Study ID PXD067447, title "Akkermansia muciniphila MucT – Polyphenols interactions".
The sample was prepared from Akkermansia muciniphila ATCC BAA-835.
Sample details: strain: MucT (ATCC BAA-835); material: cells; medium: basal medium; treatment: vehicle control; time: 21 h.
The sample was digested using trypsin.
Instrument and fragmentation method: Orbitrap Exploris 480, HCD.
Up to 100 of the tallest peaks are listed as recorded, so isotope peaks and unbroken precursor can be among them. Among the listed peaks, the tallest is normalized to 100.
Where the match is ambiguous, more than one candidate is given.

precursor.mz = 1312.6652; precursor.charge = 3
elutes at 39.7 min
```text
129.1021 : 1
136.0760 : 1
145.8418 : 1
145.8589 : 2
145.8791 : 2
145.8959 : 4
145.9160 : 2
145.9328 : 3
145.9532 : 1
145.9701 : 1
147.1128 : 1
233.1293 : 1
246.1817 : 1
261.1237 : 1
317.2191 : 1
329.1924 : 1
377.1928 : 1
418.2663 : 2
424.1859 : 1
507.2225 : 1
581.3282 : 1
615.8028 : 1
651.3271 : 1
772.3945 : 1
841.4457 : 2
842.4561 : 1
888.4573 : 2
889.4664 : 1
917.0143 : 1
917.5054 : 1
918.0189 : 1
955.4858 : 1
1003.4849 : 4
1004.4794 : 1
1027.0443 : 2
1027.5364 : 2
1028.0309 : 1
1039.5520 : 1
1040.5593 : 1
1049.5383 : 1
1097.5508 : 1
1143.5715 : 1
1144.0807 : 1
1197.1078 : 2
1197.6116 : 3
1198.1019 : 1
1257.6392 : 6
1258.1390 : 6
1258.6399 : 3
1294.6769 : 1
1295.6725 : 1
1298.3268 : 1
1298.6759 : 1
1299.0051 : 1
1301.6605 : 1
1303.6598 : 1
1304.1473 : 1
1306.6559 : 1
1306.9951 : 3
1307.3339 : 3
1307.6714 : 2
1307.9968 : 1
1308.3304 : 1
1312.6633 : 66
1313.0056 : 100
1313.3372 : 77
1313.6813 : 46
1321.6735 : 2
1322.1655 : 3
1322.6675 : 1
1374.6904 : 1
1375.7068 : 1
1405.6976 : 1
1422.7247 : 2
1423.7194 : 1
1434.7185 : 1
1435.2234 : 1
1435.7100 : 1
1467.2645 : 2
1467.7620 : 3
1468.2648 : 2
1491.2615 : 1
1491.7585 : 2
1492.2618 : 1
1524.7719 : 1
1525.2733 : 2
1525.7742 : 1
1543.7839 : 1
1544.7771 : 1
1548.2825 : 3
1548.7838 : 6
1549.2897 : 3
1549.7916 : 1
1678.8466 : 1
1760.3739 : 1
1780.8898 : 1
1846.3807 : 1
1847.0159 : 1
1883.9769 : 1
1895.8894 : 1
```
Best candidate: GYRPVSIDDAGVALEPAGDFVRLDQPELNPYYTAVK
Assignment confidence: 99%
Molecular formula: C178H271N45O56 | Precursor mass error: -0.1 ppm | Backbone bonds with an ion: 18 of 35 | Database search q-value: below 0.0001 | Protein's organism: Akkermansia muciniphila | Measured neutral mass: 3934.974 Da
Annotation: 147.1128 = y1; 246.1817 = y2; 317.2191 = y3; 418.2663 = y4; 581.3282 = y5; 841.4457 = y7; 955.4858 = y8; 1294.6769 = y11; 1422.7247 = y12; 1027.0443 = y17^2; 1197.1078 = y21^2; 1467.2645 = y27^2; 1524.7719 = y28^2; 377.1928 = b3; 888.4573 = b8; 1003.4849 = b9; 615.8028 = b12^2; 651.3271 = b13^2; 1543.7839 = b15; 772.3945 = b15^2; 1143.5715 = b22^2; 1257.6392 = b24^2; 1321.6735 = b25^2; 1434.7185 = b27^2; 1491.2615 = b28^2; 1548.2825 = b29^2; 129.1021 = y1-H2O; 1405.6976 = y12-NH3; 1306.6559 = precursor-H2O^3; 1312.6633 = precursor^3; 233.1293 = int(PY-CO); 261.1237 = int(PY); 424.1859 = int(PYY); 136.0760 = Imm-Y; 842.4561 = y7 M+1; 889.4664 = b8 M+1; 1004.4794 = b9 M+1; 1144.0807 = b22^2 M+1; 1197.6116 = y21^2 M+1; 1258.1390 = b24^2 M+1; 1258.6399 = b24^2 M+2; 1295.6725 = y11 M+1; 1306.9951 = precursor-H2O^3 M+1; 1307.3339 = precursor-H2O^3 M+2; 1307.6714 = precursor-H2O^3 M+3; 1313.0056 = precursor^3 M+1; 1313.3372 = precursor^3 M+2; 1313.6813 = precursor^3 M+3; 1322.1655 = b25^2 M+1; 1322.6675 = b25^2 M+2; 1423.7194 = y12 M+1; 1435.2234 = b27^2 M+1; 1467.7620 = y27^2 M+1; 1468.2648 = y27^2 M+2; 1491.7585 = b28^2 M+1; 1492.2618 = b28^2 M+2; 1525.2733 = y28^2 M+1; 1525.7742 = y28^2 M+2; 1544.7771 = b15 M+1; 1548.7838 = b29^2 M+1; 1549.2897 = b29^2 M+2; 1549.7916 = b29^2 M+3